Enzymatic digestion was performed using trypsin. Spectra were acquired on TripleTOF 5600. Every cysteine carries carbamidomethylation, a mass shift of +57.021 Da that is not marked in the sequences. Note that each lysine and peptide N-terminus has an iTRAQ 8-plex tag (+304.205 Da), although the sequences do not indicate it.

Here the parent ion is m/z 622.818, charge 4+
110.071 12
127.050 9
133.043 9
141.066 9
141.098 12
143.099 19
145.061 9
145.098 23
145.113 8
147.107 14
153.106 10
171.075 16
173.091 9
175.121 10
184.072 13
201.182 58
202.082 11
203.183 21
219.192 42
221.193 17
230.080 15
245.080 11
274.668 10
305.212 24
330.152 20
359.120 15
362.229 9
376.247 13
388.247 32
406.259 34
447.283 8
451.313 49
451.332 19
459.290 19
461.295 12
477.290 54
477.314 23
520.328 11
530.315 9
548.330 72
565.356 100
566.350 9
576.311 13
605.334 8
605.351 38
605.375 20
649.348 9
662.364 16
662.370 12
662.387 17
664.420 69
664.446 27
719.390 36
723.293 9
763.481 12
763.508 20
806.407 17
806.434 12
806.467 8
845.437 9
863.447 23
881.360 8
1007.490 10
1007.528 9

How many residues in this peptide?
The peptide is 21 residues long.

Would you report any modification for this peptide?
No reportable modification.

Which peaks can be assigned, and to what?
int. GS-H2O (127.050); int. GS (145.061); int. TA (173.091); int. GGS-H2O (184.072); int. GGS (202.082); y2-NH3²⁺ (274.668); whole tag (305.212); b1 (406.259); y1 (451.313); b2-H2O (459.290); b2 (477.290); a3 (520.328); b3-H2O (530.315); b3 (548.330); y2 (565.356); b4 (605.351); b5 (662.370); y3 (664.420); b6 (719.390); y4 (763.481); b7 (806.434); b8-H2O (845.437); b8 (863.447); b10 (1007.490)

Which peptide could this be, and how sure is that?
TAAGGGSGSGTSTANDEVVNK
Estimated probability: 99%

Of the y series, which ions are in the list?
y1, y2, y3 and y4.